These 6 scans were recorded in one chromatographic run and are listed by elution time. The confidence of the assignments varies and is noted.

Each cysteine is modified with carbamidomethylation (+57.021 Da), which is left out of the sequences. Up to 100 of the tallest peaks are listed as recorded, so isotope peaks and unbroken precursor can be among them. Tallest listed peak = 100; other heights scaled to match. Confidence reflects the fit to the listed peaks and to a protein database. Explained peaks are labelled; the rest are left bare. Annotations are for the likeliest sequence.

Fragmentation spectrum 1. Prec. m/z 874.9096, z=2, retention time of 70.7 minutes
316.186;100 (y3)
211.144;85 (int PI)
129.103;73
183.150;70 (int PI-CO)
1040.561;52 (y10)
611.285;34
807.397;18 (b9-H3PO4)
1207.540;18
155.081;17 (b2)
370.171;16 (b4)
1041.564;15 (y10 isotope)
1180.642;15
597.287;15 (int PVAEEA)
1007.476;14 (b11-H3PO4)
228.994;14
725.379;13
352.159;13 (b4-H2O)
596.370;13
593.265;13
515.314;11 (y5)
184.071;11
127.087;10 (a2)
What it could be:
1. GPSQT[Phospho]GTPVAEEAKPIS	50%
2. GPSQTGT[Phospho]PVAEEAKPIS	35%
3. GPS[Phospho]QTGTPVAEEAKPIS	10%

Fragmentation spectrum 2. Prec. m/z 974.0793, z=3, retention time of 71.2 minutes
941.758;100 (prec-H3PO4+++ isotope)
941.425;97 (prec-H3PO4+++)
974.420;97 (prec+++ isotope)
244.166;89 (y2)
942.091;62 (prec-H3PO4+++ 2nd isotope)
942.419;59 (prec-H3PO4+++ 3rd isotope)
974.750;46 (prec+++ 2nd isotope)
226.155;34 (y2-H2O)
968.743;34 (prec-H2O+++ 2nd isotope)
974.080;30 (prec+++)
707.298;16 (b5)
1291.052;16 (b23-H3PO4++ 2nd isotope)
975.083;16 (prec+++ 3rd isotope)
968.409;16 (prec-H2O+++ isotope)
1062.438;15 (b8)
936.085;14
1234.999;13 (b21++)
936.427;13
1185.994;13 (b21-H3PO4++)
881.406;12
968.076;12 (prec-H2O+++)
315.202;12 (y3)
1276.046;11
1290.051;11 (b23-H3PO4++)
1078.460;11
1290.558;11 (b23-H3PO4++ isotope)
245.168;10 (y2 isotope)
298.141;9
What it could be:
1. ERYEEPEEVRPPSGS[Phospho]EADDESHAPK	20%
2. ERYEEPEEVRPPS[Phospho]GSEADDESHAPK	20%
3. ERYEEPEEVRPPSGSEADDES[Phospho]HAPK	20%

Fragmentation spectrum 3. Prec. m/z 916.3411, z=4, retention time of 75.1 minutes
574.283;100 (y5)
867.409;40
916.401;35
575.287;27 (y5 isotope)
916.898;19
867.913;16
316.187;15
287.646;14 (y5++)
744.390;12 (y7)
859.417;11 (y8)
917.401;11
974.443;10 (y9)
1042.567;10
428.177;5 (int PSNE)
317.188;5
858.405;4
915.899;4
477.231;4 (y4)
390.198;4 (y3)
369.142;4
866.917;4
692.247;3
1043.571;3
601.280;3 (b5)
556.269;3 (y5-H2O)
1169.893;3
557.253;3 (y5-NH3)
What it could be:
1. EKDLDES[Phospho]DDMTENEDHDEM[Oxidation]ANEDDGIPSNEK	25%
2. EKDLDES[Phospho]DDM[Oxidation]TENEDHDEMANEDDGIPSNEK	25%
3. EKDLDESDDM[Oxidation]T[Phospho]ENEDHDEMANEDDGIPSNEK	10%

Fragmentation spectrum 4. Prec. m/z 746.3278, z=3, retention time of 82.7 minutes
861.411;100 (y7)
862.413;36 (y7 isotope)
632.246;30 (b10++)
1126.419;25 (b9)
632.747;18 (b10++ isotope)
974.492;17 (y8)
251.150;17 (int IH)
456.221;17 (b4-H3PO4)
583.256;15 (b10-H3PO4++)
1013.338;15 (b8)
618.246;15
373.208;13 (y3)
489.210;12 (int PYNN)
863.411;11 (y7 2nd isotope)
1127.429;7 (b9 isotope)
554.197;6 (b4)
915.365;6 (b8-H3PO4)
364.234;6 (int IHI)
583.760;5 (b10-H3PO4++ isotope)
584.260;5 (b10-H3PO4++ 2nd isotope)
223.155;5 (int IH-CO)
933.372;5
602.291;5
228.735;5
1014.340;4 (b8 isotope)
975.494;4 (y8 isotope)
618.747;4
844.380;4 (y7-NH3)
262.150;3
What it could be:
1. SERT[Phospho]PCSDIHIPYNNPEK	75%
2. S[Phospho]ERTPCSDIHIPYNNPEK	10%

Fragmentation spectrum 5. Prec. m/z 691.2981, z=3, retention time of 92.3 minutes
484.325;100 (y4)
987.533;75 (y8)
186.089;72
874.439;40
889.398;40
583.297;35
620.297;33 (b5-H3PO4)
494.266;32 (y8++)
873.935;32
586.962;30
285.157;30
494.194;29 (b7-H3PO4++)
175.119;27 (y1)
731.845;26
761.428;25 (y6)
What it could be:
1. HRENT[Phospho]WT[Phospho]PENYPIVR	90%

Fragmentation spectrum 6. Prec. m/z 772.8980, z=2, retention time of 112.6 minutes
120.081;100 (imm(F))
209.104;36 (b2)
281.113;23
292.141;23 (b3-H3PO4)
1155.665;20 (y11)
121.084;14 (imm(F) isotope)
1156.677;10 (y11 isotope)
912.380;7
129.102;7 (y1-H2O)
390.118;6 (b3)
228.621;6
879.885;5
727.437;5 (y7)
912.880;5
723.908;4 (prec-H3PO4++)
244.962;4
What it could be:
1. AHT[Phospho]PIAFPGELLAK	60%

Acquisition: Sample origin: Caenorhabditis elegans. The study asks how C. elegans encodes a learned salt concentration, and seeks neuronal targets of the kinase PKC-1. Neuron-specific proteins were biotinylated by pan-neuronal TurboID and enriched with streptavidin. Total and phosphopeptide profiles were then compared between pkc-1 loss-of-function mutants and worms expressing gain-of-function pkc-1 pan-neuronally, in triplicate. Enzymatic digestion was performed using trypsin. Peptides were fragmented with HCD and the spectra were recorded on Q Exactive HF.